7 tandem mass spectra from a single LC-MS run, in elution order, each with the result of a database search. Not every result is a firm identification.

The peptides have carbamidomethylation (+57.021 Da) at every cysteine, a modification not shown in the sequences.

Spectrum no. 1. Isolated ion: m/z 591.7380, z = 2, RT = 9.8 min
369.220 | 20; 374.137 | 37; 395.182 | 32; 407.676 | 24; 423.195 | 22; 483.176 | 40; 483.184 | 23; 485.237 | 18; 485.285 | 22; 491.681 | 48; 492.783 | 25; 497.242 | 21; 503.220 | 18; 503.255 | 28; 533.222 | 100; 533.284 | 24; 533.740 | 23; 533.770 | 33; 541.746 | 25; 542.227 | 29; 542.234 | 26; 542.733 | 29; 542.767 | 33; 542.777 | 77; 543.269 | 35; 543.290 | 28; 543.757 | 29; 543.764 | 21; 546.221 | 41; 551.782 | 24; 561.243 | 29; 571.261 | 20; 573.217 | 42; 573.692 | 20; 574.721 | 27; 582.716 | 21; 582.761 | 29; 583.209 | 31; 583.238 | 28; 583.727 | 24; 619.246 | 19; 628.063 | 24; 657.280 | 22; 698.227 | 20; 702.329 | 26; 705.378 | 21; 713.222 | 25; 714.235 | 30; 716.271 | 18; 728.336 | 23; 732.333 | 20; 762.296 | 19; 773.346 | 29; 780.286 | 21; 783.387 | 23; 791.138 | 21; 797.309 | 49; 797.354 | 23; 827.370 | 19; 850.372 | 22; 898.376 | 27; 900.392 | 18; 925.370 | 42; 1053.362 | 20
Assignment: EQQDVGS[Phospho]PDK
Confidence in the match: fairly confident, 90%
Alternative assignments: none
Peak assignments: y5 at 583.209; y7 at 797.309; y8 at 925.370; b6 at 657.280; y5-H3PO4 at 485.237; y7-NH3 at 780.286; b4-H2O at 483.184; b5-NH3 at 583.238

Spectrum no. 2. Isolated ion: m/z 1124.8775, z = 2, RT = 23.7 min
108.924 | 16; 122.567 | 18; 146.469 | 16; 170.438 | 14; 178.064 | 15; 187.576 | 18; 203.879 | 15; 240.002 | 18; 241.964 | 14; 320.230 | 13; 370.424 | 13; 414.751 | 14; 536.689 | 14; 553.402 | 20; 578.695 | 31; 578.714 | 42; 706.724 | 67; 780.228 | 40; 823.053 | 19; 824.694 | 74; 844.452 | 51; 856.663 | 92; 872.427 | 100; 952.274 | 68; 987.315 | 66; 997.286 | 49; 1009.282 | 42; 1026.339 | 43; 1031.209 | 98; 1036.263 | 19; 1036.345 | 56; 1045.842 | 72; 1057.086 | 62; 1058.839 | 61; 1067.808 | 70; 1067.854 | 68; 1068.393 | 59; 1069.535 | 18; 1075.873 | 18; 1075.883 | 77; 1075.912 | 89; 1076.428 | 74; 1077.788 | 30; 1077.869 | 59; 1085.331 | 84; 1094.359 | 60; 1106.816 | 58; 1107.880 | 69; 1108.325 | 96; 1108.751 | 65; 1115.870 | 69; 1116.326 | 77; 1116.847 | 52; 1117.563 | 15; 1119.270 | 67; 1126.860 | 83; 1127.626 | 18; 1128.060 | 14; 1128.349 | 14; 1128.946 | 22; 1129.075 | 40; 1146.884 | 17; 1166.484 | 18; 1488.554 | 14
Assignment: HSCS[Phospho]PMGDGDPEAMEES[Phospho]PR
Confidence in the match: doubtful, 30%
Alternative assignments: HS[Phospho]CSPMGDGDPEAMEES[Phospho]PR [doubtful, 25%]; something else [tentative, 45%]
Too few site-determining ions to place the modification firmly.
Peak assignments, assuming the first: b6 at 780.228; b8 at 952.274; b9 at 1009.282; b10-H3PO4 at 1026.339; p-H3PO4 2+ at 1075.883; p-H2O 2+ at 1115.870

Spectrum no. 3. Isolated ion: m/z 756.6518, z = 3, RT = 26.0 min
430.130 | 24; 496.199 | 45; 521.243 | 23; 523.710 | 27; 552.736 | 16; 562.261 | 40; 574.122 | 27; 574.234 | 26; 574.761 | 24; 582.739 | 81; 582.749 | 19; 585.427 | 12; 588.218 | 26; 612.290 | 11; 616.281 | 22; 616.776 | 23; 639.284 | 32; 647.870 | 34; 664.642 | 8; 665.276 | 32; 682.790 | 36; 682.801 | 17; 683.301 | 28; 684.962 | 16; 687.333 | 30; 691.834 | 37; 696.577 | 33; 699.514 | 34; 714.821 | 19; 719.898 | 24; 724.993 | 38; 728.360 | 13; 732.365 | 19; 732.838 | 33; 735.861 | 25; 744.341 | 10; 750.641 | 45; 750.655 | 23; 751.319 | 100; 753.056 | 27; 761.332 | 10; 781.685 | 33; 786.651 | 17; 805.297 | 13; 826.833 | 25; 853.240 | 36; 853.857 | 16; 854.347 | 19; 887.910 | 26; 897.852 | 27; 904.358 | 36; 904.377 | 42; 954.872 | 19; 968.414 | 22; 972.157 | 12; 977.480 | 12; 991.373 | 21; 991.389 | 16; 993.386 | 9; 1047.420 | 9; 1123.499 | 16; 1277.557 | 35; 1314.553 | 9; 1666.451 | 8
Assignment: ESHGKPGEY[Phospho]VLSVY[Phospho]SDGQR
Confidence in the match: fairly confident, 90%
Alternative assignments: none
Peak assignments: y5 at 562.261; y6 at 805.297; y7 at 904.358; y8 at 991.389; y8 2+ at 496.199; y9 2+ at 552.736; b10 2+ at 582.739; b11 at 1277.557; b11 2+ at 639.284; b12 2+ at 682.801; b14 2+ at 853.857; b16 2+ at 954.872; b18 2+ at 1047.420; b5-H2O at 521.243; b10-NH3 2+ at 574.234; p-H2O 3+ at 750.641; b12 2+ iso1 at 683.301

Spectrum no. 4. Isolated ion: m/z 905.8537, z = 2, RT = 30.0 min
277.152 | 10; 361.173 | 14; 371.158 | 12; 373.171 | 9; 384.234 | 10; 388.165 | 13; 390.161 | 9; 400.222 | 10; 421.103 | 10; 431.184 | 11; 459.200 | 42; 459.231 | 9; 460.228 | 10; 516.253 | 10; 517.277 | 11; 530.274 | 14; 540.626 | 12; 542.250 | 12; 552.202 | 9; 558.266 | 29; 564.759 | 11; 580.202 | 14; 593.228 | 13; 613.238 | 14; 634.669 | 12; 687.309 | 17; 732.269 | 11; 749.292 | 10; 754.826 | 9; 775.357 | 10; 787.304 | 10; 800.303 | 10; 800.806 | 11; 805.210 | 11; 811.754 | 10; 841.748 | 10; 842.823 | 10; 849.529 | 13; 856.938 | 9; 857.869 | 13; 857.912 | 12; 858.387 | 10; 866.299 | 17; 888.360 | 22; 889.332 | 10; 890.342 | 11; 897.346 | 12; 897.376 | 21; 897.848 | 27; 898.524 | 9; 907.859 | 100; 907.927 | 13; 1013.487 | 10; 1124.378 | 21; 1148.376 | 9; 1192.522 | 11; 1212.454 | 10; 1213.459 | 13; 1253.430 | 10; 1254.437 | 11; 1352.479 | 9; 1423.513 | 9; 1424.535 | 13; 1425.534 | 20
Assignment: CNIAVEEEY[Phospho]MTDEK
Confidence in the match: leaning, 80%
Alternative assignments: CNIAVEEEYMT[Phospho]DEK [doubtful, 5%]
Too few site-determining ions to place the modification firmly.
Peak assignments, assuming the first: y6 at 866.299; y8 at 1124.378; y9 at 1253.430; y10 at 1352.479; y11 at 1423.513; b3 at 388.165; b4 at 459.200; b5 at 558.266; b6 at 687.309; y3-H2O at 373.171; a5 at 530.274; p-NH3 2+ at 897.346; y9 iso1 at 1254.437

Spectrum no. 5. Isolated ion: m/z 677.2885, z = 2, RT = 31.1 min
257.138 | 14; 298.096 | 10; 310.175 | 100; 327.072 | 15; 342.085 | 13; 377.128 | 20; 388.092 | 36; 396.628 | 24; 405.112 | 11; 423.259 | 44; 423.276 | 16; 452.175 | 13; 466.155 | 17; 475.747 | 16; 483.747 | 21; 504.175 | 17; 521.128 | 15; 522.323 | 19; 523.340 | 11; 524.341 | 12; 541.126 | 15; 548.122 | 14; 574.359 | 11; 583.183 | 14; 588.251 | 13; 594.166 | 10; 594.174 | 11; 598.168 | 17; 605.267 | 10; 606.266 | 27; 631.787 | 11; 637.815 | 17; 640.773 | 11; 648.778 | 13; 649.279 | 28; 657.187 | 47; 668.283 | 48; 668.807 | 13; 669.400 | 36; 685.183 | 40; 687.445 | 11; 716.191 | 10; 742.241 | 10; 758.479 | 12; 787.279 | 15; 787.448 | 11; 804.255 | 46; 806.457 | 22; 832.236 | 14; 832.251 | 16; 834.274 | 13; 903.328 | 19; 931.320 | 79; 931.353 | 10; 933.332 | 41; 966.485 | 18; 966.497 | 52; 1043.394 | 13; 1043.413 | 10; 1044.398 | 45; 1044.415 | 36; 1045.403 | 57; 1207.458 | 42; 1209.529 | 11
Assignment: GSY[Phospho]CHFVLYK
Confidence in the match: confident, 99%
Alternative assignments: none
Peak assignments: y2 at 310.175; y3 at 423.259; y4 at 522.323; y5 at 669.400; y6 at 806.457; y7 at 966.485; y7 2+ at 483.747; y8 at 1209.529; y8 2+ at 605.267; y9 2+ at 648.778; b3 at 388.092; b4 at 548.122; b5 at 685.183; b6 at 832.251; b7 at 931.320; b7 2+ at 466.155; b8 at 1044.398; b9 at 1207.458; a5 at 657.187; a6 at 804.255; a7 at 903.328; p-H2O 2+ at 668.283; int(CH) at 298.096; int(Y[Phospho]CH) at 541.126; b8 iso1 at 1045.403

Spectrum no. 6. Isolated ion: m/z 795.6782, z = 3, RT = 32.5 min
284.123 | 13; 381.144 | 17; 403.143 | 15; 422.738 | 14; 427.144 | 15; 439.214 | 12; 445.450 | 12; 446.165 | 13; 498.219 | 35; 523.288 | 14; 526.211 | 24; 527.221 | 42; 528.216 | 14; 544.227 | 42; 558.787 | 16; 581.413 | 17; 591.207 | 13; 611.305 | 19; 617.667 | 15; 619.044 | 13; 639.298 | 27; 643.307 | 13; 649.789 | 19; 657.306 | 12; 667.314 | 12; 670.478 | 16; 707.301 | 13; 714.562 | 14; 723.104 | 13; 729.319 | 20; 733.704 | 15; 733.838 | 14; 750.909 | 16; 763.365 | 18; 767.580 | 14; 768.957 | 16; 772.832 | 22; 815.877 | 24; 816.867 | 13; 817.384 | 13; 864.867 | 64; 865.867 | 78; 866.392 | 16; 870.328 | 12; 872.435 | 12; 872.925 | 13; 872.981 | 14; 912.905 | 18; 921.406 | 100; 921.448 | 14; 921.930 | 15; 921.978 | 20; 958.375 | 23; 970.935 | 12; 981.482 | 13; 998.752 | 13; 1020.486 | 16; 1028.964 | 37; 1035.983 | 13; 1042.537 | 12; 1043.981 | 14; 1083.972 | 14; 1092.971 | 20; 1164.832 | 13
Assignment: EAEDVIWEDSAS[Phospho]ENQEGLRK
Confidence in the match: leaning, 65%
Alternative assignments: EAEDVIWEDS[Phospho]ASENQEGLRK [doubtful, 25%]
Too few site-determining ions to place the modification firmly.
Peak assignments, assuming the first: y7 2+ at 422.738; y11 2+ at 649.789; y12 2+ at 707.301; y14 2+ at 864.867; y15 2+ at 921.406; y16 2+ at 970.935; y18 2+ at 1092.971; b5 at 544.227; b6 at 657.306; y9-H3PO4 at 1042.537; y14-H3PO4 2+ at 815.877; y15-NH3 2+ at 912.905; y18-H3PO4 2+ at 1043.981; y18-H2O 2+ at 1083.972; b4-H2O at 427.144; b5-H2O at 526.211; b6-H2O at 639.298; int(EDSA) at 403.143

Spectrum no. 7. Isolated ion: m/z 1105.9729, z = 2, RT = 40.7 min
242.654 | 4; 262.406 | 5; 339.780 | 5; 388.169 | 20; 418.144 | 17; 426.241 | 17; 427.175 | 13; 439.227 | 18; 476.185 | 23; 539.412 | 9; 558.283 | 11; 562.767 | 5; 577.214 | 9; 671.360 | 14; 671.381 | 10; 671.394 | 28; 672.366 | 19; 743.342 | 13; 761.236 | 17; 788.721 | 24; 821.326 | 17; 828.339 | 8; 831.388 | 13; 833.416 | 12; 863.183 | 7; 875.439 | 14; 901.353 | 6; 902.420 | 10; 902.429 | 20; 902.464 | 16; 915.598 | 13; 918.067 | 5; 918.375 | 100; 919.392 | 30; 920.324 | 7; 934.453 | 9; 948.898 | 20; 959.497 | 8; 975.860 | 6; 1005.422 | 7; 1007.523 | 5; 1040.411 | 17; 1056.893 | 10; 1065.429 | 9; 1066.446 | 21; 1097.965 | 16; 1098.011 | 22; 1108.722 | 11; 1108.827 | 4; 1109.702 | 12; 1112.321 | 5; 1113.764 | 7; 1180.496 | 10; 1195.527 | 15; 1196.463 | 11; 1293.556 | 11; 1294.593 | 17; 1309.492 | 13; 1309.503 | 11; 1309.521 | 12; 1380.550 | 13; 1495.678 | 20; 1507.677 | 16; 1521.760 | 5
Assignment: ISDLEICADEFPGSSATY[Phospho]R
Confidence in the match: fairly confident, 90%
Alternative assignments: none
Peak assignments: y2 at 418.144; y7 at 821.326; y8 at 918.375; y9 at 1065.429; y11 at 1309.503; y12 at 1380.550; b5 at 558.283; b6 at 671.360; b7 at 831.388; b8 at 902.429; b11 at 1293.556; y8-NH3 at 901.353; y18-H2O 2+ at 1040.411

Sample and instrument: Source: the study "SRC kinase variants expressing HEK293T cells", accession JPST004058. The specimen is from Homo sapiens. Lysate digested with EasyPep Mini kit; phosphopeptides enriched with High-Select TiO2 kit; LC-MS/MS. The sample: strain: HEK293T; material: cell lysate; extract: TiO2 phosphopeptide enrichment. Enzyme: trypsin.